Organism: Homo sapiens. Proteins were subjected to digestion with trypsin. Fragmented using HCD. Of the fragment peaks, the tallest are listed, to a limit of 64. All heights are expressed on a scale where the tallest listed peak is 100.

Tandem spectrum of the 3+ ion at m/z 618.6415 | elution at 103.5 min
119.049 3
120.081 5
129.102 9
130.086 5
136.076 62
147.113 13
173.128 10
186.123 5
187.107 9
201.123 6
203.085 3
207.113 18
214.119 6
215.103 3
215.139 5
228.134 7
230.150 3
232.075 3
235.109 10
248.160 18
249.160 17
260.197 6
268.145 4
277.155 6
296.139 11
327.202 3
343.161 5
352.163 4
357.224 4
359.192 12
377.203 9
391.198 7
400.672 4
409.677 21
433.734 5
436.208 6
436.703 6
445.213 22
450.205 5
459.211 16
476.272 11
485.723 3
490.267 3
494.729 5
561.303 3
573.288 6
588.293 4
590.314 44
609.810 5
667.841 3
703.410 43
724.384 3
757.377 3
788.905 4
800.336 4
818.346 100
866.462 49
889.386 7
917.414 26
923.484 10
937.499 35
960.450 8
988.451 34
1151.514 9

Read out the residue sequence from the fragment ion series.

Since the precursor at m/z 618.6415 has charge 3+, its neutral mass is 1852.903 Da.

y series, read from the C-terminus, beginning at water plus a proton (19.018):
y1 147.113: +128.095 = K
y2 248.160: +101.047 = T
y3 377.203: +129.043 = E
y4 476.272: +99.069 = V
y5 590.314: +114.042 = N
y7 866.462: +276.148 = a gap, perhaps L/I + Y
y8 937.499: +71.037 = A
The last y ion falls 916.41 short of MH+, which corresponds to a stretch that the mass alone does not identify

b ladder as read from the N-terminus, with a proton (1.007) as the base:
b2 201.123: +200.116 = a gap, perhaps L/I + S, or T + V
b3 357.224: +156.101 = R
b5 588.293: +231.069 = a gap, perhaps A + C(+57.02)
b7 818.346: +230.053 = maybe D + D
b8 917.414: +99.068 = V
b9 988.451: +71.037 = A
b10 1151.514: +163.063 = Y

Joining the ladders at b 1151.514 and y 590.314: 113.09 = L/I

These singly charged ions give only part of the sequence: {200.116}R{231.069}{230.053}VAYLNVETK. L stands for leucine or isoleucine, which have the same mass.

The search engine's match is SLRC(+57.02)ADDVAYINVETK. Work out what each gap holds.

SL weighs 200.116, for the gap of 200.116.
C(+57.02)A weighs 231.068, for the gap of 231.069.
DD weighs 230.054, for the gap of 230.053.
Peptide mass: 1852.899 Da (calculated).

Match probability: 0.99
Fragment matches: 129.102 -> y1-H2O, 130.086 -> y1-NH3, 136.076 -> imm. Y, 147.113 -> y1, 173.128 -> a2, 186.123 -> int(NV-CO), 187.107 -> int(DV-CO), 201.123 -> b2, 207.113 -> int(AY-CO), 214.119 -> int(NV), 215.103 -> int(DV), 228.134 -> int(IN), 230.150 -> y2-H2O, 232.075 -> int(C(+57.02)A), 235.109 -> int(AY), 248.160 -> y2, 249.160 -> int(YI-CO), 277.155 -> int(YI), 327.202 -> int(INV), 343.161 -> b6-H2O 2+, 352.163 -> b6 2+, 357.224 -> b3, 359.192 -> y3-H2O, 377.203 -> y3, 391.198 -> int(YIN), 400.672 -> b7-H2O 2+, 409.677 -> b7 2+, 433.734 -> y7 2+, 450.205 -> b8-H2O 2+, 459.211 -> b8 2+, 476.272 -> y4, 485.723 -> b9-H2O 2+, 490.267 -> int(YINV), 494.729 -> b9 2+, 573.288 -> y5-NH3, 588.293 -> b5, 590.314 -> y5, 800.336 -> b7-H2O, 818.346 -> b7, 866.462 -> y7, 917.414 -> b8, 937.499 -> y8, 960.450 -> a9, 988.451 -> b9, 1151.514 -> b10